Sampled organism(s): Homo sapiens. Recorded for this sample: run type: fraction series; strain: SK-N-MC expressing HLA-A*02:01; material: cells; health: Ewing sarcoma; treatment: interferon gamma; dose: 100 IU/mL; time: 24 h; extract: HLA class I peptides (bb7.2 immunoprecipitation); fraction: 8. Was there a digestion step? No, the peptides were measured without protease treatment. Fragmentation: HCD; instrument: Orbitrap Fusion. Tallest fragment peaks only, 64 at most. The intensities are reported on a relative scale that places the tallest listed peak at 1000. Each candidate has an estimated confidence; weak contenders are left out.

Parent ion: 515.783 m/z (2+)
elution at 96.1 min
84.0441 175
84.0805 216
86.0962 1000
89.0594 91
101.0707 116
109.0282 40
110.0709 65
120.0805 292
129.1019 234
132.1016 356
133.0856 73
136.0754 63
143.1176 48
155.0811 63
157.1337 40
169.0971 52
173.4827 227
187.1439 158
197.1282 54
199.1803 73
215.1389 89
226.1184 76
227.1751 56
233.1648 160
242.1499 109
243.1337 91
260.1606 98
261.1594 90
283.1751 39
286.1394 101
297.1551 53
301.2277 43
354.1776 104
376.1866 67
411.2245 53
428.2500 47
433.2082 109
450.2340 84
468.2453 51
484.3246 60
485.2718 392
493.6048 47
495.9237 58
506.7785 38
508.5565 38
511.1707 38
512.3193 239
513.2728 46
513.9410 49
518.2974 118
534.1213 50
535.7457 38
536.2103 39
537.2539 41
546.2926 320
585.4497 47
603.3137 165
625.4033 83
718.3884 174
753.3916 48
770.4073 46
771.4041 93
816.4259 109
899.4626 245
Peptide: FLDGLGPAQI
Reliability: 0.50
Not ruled out: FLDGLGPAQL (0.50)
The sequence fits with Ile and with Leu.
Neutral mass: 1029.551 Da
Marked peaks, taking the likeliest candidate:
86.0962 immonium L/I
485.2718 y5
132.1016 y1
546.2926 b5
120.0805 immonium F
899.4626 b9
84.0441 immonium Q-NH3
603.3137 b6
233.1648 a2
518.2974 a5
101.0707 immonium Q
242.1499 y2-H2O
433.2082 b4
354.1776 int. GPAQ
286.1394 int. LDG
260.1606 y2
771.4041 b8
243.1337 y2-NH3
261.1594 b2
226.1184 int. GPA
376.1866 b3
155.0811 int. GP
297.1551 int. PAQ
411.2245 y4-NH3
169.0971 int. PA
468.2453 y5-NH3
753.3916 b8-H2O
428.2500 y4
770.4073 y8
506.7785 precursor-H2O++